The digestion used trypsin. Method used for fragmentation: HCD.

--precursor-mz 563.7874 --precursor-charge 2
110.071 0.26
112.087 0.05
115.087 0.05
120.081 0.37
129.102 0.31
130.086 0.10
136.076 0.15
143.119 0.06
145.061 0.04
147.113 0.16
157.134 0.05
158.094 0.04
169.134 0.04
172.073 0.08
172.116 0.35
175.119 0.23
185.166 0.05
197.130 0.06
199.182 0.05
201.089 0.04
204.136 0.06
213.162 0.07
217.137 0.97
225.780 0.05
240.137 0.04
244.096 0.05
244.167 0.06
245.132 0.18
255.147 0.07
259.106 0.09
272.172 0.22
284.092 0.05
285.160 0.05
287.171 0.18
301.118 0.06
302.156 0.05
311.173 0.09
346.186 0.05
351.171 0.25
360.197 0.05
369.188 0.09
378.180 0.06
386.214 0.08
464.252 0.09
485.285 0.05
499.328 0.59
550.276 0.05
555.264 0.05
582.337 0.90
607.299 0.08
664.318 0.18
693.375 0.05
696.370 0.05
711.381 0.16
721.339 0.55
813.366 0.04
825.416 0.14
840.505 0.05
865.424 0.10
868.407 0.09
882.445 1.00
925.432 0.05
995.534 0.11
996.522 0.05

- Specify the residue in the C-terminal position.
  R = arginine.

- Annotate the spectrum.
  112.09: imm R-17; 158.09: y1-17; 169.13: int(PV-28); 172.07: int(GN); 175.12: y1; 197.13: int(PV); 217.14: a2; 245.13: b2; 255.15: y2-17; 272.17: y2; 302.16: b3; 311.17: int(PVN); 369.19: y3-17; 386.21: y3; 485.29: y4; 582.34: y5; 693.38: y6-18; 711.38: y6; 825.42: y7; 865.42: y8-17; 882.45: y8; 995.53: y9

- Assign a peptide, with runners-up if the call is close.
  MLGNEPVNPR
Estimated confidence: 99%
Lower-ranked matches: -

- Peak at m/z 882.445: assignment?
  The signal at m/z 882.445 is annotated y8: the last 8 residues (GNEPVNPR), charge 1+.

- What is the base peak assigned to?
  m/z: 882.445 | Ion: y8 | Description: the last 8 residues (GNEPVNPR), charge 1+

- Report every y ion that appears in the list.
  y1, y2, y3, y4, y5, y6, y7, y8 and y9.